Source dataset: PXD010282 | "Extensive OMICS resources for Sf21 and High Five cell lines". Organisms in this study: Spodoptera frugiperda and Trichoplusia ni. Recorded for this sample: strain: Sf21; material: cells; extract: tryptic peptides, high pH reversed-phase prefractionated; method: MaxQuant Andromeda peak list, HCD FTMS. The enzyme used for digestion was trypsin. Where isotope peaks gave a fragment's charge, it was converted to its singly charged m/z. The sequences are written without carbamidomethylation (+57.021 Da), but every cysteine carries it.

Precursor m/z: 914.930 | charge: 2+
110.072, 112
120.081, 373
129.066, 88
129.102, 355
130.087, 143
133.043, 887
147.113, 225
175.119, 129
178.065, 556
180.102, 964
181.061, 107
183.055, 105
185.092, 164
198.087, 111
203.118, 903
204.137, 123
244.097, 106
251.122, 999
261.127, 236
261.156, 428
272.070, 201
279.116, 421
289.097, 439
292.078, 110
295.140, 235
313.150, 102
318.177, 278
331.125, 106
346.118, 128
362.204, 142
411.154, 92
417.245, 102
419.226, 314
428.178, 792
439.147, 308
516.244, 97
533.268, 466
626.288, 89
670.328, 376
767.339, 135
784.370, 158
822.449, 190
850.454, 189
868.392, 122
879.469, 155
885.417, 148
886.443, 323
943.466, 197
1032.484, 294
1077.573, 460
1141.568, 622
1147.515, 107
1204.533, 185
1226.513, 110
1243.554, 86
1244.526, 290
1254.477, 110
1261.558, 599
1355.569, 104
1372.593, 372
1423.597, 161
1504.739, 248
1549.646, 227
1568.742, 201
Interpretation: IM(ox)PSQDPTGPPM(ox)QVGNK
Estimated confidence: 0.99
Formula: C76H125N21O27S2
Theoretical neutral mass: 1827.8495 Da
Backbone bonds with an ion: 8 of 16
Observed mass: 1827.845 Da
Identified fragments:
| m/z | ion |
|---|---|
| 129.102 | y1-H2O |
| 130.087 | y1-NH3 |
| 147.113 | y1 |
| 261.127 | b2 |
| 261.156 | y2 |
| 318.177 | y3 |
| 417.245 | y4 |
| 767.339 | b7-H2O |
| 822.449 | y8-CH4SO |
| 868.392 | b8-H2O |
| 879.469 | y9-CH4SO |
| 886.443 | y8 |
| 943.466 | y9 |
| 1077.573 | y11-CH4SO |
| 1141.568 | y11 |
| 1504.739 | y15-CH4SO |
| 1568.742 | y15 |